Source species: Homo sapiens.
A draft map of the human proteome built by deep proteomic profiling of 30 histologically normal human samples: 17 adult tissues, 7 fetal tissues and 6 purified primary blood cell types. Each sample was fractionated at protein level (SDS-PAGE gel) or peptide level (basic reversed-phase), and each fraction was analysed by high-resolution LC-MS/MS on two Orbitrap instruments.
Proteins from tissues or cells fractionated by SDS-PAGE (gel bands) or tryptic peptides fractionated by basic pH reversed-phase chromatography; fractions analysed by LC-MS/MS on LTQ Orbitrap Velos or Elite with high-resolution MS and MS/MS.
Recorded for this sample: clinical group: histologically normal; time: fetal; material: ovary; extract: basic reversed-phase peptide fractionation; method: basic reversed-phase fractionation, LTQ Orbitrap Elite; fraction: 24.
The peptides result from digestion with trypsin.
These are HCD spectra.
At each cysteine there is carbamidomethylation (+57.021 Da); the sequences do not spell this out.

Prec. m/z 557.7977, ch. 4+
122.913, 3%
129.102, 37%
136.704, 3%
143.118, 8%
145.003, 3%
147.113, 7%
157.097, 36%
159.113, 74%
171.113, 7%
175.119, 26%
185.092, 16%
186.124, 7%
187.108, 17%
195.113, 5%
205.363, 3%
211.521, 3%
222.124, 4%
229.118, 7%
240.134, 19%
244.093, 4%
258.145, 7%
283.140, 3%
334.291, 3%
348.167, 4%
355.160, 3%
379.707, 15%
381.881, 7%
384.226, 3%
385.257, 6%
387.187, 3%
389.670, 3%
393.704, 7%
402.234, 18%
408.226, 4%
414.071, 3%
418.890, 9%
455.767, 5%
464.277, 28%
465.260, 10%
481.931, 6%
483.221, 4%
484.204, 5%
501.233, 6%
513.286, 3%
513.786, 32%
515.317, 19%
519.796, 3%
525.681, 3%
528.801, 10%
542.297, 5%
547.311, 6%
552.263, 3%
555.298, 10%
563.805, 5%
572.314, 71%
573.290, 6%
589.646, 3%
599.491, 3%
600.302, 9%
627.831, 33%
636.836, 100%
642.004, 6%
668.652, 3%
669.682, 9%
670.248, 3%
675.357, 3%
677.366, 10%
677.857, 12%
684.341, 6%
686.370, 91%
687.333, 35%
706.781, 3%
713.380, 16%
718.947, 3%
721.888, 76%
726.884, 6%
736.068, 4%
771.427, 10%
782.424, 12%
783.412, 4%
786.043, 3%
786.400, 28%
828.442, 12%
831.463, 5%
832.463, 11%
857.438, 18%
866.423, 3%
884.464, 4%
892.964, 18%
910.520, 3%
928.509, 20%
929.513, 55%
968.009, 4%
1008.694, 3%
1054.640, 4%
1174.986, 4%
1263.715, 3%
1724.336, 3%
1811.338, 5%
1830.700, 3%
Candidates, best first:
* SVEKENVAVESEKNLGPSRR | very strong, 99%
Modified residues: none | Monoisotopic mass: 2227.1557 Da | Precursor error: +2.7 ppm | Explained intensity: 66% | Bonds covered: 11 of 19 | Organism: Homo sapiens | Measured neutral mass: 2227.162 Da
Peak annotations:
ion	m/z
int. VA-CO	143.118
int. PS-CO	157.097
a2	159.113
int. VA	171.113
y1	175.119
int. PS	185.092
b2	187.108
int. VE	229.118
int. EK-H2O	240.134
int. EN	244.093
int. EK	258.145
y10^3	381.881
int. NVAV	384.226
int. EKE	387.187
b7^2	393.704
y8-NH3^2	455.767
y8^2	464.277
int. EKEN	501.233
y9-H2O^2	519.796
y9^2	528.801
y5-NH3	555.298
y10-NH3^2	563.805
y10^2	572.314
b5	573.290
y11-H2O^2	627.831
y11^2	636.836
y12-H2O^2	677.366
y12-NH3^2	677.857
y12^2	686.370
b6	687.333
y13-NH3^2	713.380
y13^2	721.888
y14^2	771.427
y7-NH3	782.424
b7	786.400
y15^2	828.442
b8	857.438
y16-NH3^2	884.464
y16^2	892.964
y8-NH3	910.520